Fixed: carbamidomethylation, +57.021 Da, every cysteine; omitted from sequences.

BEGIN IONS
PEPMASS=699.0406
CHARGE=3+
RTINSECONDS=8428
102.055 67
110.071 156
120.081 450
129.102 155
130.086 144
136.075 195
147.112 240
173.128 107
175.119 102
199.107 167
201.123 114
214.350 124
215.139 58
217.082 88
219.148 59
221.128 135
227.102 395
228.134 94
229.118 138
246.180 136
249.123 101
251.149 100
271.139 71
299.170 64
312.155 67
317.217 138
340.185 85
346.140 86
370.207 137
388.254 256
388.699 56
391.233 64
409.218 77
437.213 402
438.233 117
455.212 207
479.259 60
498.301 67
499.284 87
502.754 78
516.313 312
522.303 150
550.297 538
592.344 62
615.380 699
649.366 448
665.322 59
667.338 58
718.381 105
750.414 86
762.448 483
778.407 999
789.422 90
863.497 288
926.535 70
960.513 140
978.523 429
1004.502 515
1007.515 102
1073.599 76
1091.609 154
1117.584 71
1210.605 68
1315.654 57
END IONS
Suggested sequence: GEIHIVEPELDTFVQAAVK
Posterior probability: 99%
Alternatives: none
Modified residues: none
Mass error: +0.1 ppm
Intensity explained: 87%
Bonds covered: 15 of 18
Peak assignments: 147.112 = y1 +K; 246.180 = y2 +V; 317.217 = y3 +A; 388.254 = y4 +A; 516.313 = y5 +Q; 615.380 = y6 +V; 762.448 = y7 +F; 863.497 = y8 +T; 978.523 = y9 +D; 1091.609 = y10 +L; 437.213 = b4; 550.297 = b5 +I; 649.366 = b6 +V; 778.407 = b7 +E; 438.233 = b8++ +P; 1004.502 = b9 +E; 502.754 = b9++; 1117.584 = b10 +L; 667.338 = b12++ +DT; 129.102 = y1-H2O; 130.086 = y1-NH3; 499.284 = y5-NH3; 960.513 = y9-H2O; 1073.599 = y10-H2O; 1315.654 = b12-H2O; 409.218 = a4; 522.303 = a5; 750.414 = a7; 199.107 = int(EP-CO); 201.123 = int(VE-CO); 217.082 = int(DT); 221.128 = int(TF-CO); 227.102 = int(EP); 228.134 = int(VQ); 229.118 = int(VE); 249.123 = int(TF); 251.149 = int(IH); 271.139 = int(QAA); 299.170 = int(VQA); 340.185 = int(PEL); 370.207 = int(VQAA); 455.212 = int(VEPE); 479.259 = int(HIVE); 102.055 = immonium E; 110.071 = immonium H; 120.081 = immonium F

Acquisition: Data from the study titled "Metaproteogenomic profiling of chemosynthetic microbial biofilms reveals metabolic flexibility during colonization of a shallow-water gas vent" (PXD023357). Experimental condition: organism: microbial mat metagenome (Epsilon- and Gammaproteobacteria); material: filamentous microbial biofilm; setting: shallow-water marine gas vent, about 3 m depth; extract: total protein, Laemmli buffer and urea, in-gel trypsin digest; method: label-free nanoLC-MS/MS, C18, Q Exactive HF, data-dependent acquisition. Enzyme: trypsin.